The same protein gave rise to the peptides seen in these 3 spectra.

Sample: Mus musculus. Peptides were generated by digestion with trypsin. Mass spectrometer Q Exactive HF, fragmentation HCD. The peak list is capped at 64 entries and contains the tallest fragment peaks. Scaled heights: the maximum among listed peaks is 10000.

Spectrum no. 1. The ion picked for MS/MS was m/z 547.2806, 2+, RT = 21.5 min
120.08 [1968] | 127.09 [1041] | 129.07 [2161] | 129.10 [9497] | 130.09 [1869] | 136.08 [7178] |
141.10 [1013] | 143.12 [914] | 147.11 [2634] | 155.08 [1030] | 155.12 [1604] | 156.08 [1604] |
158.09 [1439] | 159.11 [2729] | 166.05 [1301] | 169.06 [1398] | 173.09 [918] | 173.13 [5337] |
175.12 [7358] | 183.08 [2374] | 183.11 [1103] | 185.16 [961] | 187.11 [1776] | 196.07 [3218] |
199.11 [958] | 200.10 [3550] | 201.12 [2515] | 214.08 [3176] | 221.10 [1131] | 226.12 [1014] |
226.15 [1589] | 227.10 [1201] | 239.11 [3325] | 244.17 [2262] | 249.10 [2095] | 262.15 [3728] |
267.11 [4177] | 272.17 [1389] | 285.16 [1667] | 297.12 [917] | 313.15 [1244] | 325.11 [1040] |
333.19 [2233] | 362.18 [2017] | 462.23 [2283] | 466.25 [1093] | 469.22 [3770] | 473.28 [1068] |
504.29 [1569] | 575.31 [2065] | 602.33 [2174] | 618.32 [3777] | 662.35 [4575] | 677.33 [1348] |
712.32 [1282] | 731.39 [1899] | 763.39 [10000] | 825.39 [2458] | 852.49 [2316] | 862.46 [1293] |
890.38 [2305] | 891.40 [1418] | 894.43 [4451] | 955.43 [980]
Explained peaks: 175.12 y1 | 333.19 y3 | 462.23 y4 | 575.31 y5 | 662.35 y6 | 763.39 y7 | 862.46 y8 | 158.09 y1-NH3 | 466.25 y9-H2O^2 | 214.08 b3-H2O | 313.15 b4-H2O
Rank 1: GSSVTSLEGTR - 99%

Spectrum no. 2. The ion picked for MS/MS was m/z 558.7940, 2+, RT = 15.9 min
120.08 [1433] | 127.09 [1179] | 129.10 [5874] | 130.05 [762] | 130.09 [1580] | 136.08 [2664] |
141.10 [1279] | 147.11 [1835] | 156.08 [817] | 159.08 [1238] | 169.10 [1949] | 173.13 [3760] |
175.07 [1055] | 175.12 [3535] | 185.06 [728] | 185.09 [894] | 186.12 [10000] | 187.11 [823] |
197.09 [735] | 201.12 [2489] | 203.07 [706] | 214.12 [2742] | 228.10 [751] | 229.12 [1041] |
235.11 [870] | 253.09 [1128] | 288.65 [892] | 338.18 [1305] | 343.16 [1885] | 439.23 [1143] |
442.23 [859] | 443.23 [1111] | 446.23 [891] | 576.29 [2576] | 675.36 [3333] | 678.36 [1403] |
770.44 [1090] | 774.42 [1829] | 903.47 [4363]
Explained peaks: 175.12 y1 | 338.18 y2 | 439.23 y3 | 576.29 y4 | 288.65 y4^2 | 675.36 y5 | 774.42 y6 | 903.47 y7 | 214.12 b2 | 343.16 b3 | 442.23 b4 | 678.36 b6 | 443.23 y7-H2O^2 | 197.09 b2-NH3 | 186.12 a2 | 201.12 int VE-CO | 229.12 int VE | 136.08 Y immonium
Rank 1: NVEVVHTYR - 99%

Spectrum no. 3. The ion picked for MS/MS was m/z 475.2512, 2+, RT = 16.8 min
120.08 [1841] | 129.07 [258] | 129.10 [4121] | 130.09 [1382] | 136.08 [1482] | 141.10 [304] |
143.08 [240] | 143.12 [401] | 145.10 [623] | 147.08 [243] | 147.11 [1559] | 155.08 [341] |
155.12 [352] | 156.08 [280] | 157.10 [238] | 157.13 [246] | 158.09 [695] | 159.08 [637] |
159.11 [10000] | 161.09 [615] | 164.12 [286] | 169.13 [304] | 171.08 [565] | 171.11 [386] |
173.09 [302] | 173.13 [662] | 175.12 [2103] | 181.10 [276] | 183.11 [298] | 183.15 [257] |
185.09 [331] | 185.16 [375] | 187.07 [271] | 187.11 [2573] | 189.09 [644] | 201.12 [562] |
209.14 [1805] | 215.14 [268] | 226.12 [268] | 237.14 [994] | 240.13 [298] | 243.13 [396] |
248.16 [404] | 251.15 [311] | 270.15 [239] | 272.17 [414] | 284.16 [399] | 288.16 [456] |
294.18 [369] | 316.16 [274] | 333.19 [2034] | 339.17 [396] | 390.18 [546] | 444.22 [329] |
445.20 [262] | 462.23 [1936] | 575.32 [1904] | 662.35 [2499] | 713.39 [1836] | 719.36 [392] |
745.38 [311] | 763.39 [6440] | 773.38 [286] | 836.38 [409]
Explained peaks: 175.12 y1 | 333.19 y3 | 462.23 y4 | 575.32 y5 | 662.35 y6 | 763.39 y7 | 187.11 b2 | 288.16 b3 | 158.09 y1-NH3 | 316.16 y3-NH3 | 444.22 y4-H2O | 445.20 y4-NH3 | 745.38 y7-H2O | 270.15 b3-H2O | 159.11 a2 | 159.08 int GT | 161.09 int TS-CO | 171.08 int TS-H2O | 173.13 int VT-CO | 183.11 int VT-H2O | 187.07 int EG | 189.09 int TS | 201.12 int VT | 215.14 int LE-CO | 243.13 int LE
Rank 1: SVTSLEGTR - 99%

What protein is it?
Protein NDRG1 (Ndrg1, Q62433).

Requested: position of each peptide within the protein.
NVEVVHTYR (204-212), GSSVTSLEGTR (331-341), SVTSLEGTR (333-341).

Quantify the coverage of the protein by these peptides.
20 of 394 residues covered (5%).